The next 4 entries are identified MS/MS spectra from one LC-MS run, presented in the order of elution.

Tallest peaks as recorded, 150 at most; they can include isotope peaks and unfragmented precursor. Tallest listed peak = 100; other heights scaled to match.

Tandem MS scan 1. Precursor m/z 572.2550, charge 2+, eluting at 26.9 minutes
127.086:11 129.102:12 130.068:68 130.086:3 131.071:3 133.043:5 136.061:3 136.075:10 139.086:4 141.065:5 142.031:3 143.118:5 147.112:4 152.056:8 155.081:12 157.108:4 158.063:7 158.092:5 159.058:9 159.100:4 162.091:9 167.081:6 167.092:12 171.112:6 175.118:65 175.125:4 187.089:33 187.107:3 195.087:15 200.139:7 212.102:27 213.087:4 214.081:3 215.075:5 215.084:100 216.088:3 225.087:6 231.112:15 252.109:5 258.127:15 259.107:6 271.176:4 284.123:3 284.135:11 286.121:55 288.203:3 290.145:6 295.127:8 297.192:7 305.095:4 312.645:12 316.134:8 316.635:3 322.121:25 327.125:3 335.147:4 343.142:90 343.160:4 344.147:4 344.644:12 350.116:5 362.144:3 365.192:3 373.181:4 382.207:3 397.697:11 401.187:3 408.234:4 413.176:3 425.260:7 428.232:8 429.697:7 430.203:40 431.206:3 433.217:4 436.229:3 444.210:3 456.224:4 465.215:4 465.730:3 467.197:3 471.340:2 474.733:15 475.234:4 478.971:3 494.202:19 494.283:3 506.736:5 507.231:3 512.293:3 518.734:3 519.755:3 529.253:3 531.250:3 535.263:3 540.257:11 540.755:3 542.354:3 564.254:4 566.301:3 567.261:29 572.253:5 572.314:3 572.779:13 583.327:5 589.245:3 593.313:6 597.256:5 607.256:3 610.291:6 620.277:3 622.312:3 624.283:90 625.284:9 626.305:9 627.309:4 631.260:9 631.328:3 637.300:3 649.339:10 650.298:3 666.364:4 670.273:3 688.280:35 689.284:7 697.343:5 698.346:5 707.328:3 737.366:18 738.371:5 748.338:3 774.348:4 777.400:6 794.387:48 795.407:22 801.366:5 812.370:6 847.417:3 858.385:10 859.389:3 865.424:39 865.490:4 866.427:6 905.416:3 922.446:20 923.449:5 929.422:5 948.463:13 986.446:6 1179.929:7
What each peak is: 175.12 -> y1, 290.15 -> y2, 494.20 -> y4, 631.26 -> y5, 316.13 -> y5++, 688.28 -> y6, 344.64 -> y6++, 801.37 -> y7, 401.19 -> y7++, 858.39 -> y8, 429.70 -> y8++, 929.42 -> y9, 465.22 -> y9++, 986.45 -> y10, 158.06 -> b1, 215.08 -> b2, 286.12 -> b3, 343.14 -> b4, 456.22 -> b5, 707.33 -> b8, 157.11 -> y1-H2O, 158.09 -> y1-NH3, 373.18 -> y3-CH4SO, 430.20 -> y4-CH4SO, 567.26 -> y5-CH4SO, 284.14 -> y5-CH4SO++, 624.28 -> y6-CH4SO, 670.27 -> y6-H2O, 312.65 -> y6-CH4SO++, 737.37 -> y7-CH4SO, 794.39 -> y8-CH4SO, 397.70 -> y8-CH4SO++, 865.42 -> y9-CH4SO, 433.22 -> y9-CH4SO++, 922.45 -> y10-CH4SO, 130.07 -> a1, 187.09 -> a2, 258.13 -> a3, 428.23 -> a5, 540.26 -> precursor-CH4SO++, 572.25 -> precursor++, 143.12 -> int GL-CO, 167.09 -> int GH-CO, 171.11 -> int GL, 195.09 -> int GH, 252.11 -> int GHG, 365.19 -> int GLGH, 131.07 -> a1 isotope, 216.09 -> b2 isotope, 316.64 -> y5++ isotope, 344.15 -> b4 isotope, 431.21 -> y4-CH4SO isotope, 540.76 -> precursor-CH4SO++ isotope, 625.28 -> y6-CH4SO isotope, 689.28 -> y6 isotope, 738.37 -> y7-CH4SO isotope, 859.39 -> y8 isotope, 866.43 -> y9-CH4SO isotope, 923.45 -> y10-CH4SO isotope
Proposed sequence: (+26)-MGAGLGHGM(ox)DR
Confidence: strong

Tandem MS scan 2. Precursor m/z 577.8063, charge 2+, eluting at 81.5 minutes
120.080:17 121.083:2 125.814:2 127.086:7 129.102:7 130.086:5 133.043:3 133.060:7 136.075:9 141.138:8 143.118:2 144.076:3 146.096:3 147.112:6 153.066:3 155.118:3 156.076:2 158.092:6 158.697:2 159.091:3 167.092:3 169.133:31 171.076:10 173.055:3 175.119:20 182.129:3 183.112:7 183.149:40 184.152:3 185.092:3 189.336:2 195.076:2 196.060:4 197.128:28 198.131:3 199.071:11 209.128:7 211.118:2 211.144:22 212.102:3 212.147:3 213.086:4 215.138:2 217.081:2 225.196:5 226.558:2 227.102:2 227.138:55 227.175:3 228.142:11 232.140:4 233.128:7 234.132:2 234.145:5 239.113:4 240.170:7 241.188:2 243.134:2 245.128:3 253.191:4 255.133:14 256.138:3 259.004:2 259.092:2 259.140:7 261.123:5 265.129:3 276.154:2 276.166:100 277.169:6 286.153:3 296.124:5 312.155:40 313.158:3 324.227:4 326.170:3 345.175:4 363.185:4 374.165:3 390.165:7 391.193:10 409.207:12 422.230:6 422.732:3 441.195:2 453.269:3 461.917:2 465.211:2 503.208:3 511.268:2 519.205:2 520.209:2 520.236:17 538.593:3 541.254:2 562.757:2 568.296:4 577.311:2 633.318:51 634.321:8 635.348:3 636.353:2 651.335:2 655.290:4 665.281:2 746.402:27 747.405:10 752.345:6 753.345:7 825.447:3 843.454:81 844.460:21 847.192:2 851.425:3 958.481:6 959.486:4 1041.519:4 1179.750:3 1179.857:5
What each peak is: 175.12 -> y1, 276.17 -> y2, 391.19 -> y3, 520.24 -> y4, 633.32 -> y5, 746.40 -> y6, 843.45 -> y7, 422.23 -> y7++, 958.48 -> y8, 197.13 -> b2, 312.16 -> b3, 409.21 -> b4, 158.09 -> y1-NH3, 259.14 -> y2-NH3, 374.17 -> y3-NH3, 503.21 -> y4-NH3, 825.45 -> y7-H2O, 169.13 -> a2, 173.06 -> int GD, 183.15 -> int PL-CO, 185.09 -> int DP-CO, 199.07 -> int DT-H2O, 211.14 -> int PL, 213.09 -> int DP, 215.14 -> int LE-CO, 217.08 -> int DT, 227.18 -> int LL, 243.13 -> int LE, 324.23 -> int PLL, 326.17 -> int DPL, 453.27 -> int PLLE, 568.30 -> int PLLED, 184.15 -> int PL-CO isotope, 198.13 -> b2 isotope, 212.15 -> int PL isotope, 277.17 -> y2 isotope, 313.16 -> b3 isotope, 422.73 -> y7++ isotope, 634.32 -> y5 isotope, 747.41 -> y6 isotope, 844.46 -> y7 isotope, 959.49 -> y8 isotope
Proposed sequence: (+26)-IGDPLLEDTR
Confidence: strong

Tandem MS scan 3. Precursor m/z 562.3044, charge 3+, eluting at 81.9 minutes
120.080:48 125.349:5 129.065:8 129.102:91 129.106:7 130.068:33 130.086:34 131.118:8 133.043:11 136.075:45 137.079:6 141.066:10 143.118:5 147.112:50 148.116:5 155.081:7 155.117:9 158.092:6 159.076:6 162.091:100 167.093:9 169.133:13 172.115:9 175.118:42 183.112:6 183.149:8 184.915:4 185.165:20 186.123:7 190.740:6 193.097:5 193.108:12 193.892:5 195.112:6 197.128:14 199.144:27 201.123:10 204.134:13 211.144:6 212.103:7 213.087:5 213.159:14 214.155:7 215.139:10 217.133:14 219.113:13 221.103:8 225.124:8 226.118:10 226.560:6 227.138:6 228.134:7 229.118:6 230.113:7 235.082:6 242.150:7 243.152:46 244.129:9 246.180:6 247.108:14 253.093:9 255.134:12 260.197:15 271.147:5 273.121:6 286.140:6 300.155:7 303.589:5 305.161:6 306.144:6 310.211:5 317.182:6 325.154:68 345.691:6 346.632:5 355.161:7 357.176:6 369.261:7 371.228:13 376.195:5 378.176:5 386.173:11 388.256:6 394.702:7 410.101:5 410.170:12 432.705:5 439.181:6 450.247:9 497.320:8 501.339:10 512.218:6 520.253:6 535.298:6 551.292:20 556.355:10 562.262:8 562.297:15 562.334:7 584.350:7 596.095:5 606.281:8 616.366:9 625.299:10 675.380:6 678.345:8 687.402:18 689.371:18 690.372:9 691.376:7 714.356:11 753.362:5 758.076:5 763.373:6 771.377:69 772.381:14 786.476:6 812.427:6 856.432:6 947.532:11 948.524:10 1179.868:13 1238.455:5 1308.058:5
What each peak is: 147.11 -> y1, 260.20 -> y2, 388.26 -> y3, 501.34 -> y4, 616.37 -> y5, 687.40 -> y6, 786.48 -> y7, 271.15 -> b2, 386.17 -> b3, 771.38 -> b6, 129.10 -> y1-H2O, 130.09 -> y1-NH3, 371.23 -> y3-NH3, 625.30 -> b5-H2O, 753.36 -> b6-H2O, 243.15 -> a2, 286.14 -> int VAD, 300.16 -> int ADL, 357.18 -> int DLQ, 148.12 -> y1 isotope, 772.38 -> b6 isotope
Proposed sequence: (+26)-LMDKEQQVADLQLK
Confidence: strong

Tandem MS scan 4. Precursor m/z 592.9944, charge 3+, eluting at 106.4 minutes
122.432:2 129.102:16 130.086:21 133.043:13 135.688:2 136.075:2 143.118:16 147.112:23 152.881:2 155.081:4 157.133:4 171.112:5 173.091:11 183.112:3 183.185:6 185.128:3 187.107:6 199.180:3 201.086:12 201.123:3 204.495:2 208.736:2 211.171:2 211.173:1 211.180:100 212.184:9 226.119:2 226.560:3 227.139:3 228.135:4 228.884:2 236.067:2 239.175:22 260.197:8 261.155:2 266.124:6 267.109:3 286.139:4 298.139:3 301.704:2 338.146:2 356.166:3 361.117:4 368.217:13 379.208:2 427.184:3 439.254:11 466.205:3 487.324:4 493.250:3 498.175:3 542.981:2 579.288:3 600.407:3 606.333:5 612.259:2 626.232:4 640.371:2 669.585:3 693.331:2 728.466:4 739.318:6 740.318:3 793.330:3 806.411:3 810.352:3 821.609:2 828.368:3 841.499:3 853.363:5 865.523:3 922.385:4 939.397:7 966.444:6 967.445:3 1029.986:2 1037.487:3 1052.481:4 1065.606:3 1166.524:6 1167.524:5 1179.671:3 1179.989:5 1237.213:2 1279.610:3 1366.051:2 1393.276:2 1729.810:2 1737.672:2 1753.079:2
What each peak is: 147.11 -> y1, 260.20 -> y2, 487.32 -> y4, 600.41 -> y5, 728.47 -> y6, 865.52 -> y7, 1065.61 -> y9, 239.18 -> b2, 368.22 -> b3, 439.25 -> b4, 129.10 -> y1-H2O, 130.09 -> y1-NH3, 211.18 -> a2, 157.13 -> int AL-CO, 173.09 -> int EA-CO, 185.13 -> int AL, 201.09 -> int EA, 228.14 -> int IN, 266.12 -> int HQ, 267.11 -> int EH, 338.15 -> int AEH, 361.12 -> int C(cam)AE, 379.21 -> int HQI, 466.21 -> int AEHQ, 493.25 -> int HQIN, 498.18 -> int C(cam)AEH, 133.04 -> immonium C(cam), 212.18 -> a2 isotope
Proposed sequence: (+26)-LVEALC(cam)AEHQINLIK
Confidence: strong

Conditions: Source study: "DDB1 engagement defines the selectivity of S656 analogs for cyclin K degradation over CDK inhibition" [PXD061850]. Sample origin: Homo sapiens. Recorded for this sample: strain: OCI-AML5; material: cells. Proteins were proteolysed with trypsin. Acquisition: HCD on Q Exactive HF.